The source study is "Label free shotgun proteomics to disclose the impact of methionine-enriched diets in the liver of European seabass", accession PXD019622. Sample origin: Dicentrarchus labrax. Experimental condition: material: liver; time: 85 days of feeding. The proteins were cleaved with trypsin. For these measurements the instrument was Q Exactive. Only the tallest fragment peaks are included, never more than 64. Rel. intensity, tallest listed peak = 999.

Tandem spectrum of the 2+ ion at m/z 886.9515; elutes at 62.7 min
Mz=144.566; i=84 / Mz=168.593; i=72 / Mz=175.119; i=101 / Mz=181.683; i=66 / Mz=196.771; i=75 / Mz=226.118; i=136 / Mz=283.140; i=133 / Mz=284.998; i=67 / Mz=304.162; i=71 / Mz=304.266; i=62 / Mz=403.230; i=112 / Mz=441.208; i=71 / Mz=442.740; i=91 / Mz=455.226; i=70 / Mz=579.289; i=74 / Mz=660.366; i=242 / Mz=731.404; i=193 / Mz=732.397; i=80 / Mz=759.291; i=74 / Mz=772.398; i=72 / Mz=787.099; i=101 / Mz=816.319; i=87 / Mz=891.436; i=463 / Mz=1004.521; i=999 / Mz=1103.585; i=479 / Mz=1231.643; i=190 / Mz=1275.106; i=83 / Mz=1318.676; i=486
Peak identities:
- y1, 175.12
- internal-PQ, 226.12
- internal-GPQ, 283.14
- y2, 304.16
- y3, 403.23
- internal-PQSQ, 441.21
- b5, 455.23
- y6, 660.37
- y7, 731.40
- y14(2+), 772.40
- y8, 891.44
- y9, 1004.52
- y10, 1103.59
- y11, 1231.64
- y12, 1318.68
Rank 1: TAGPQSQVLC(+57.02)AGTVVER
Probability: 99%
Other contenders: none
Elemental formula: C73H125N23O26S | Theoretical neutral mass: 1771.8887 Da | Backbone bonds with an ion: 11 of 16 | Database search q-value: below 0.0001 | Source protein: Alpha-adducin (add1, A0A8P4FZW2) | Residues: 515-531 | Taxon: Dicentrarchus labrax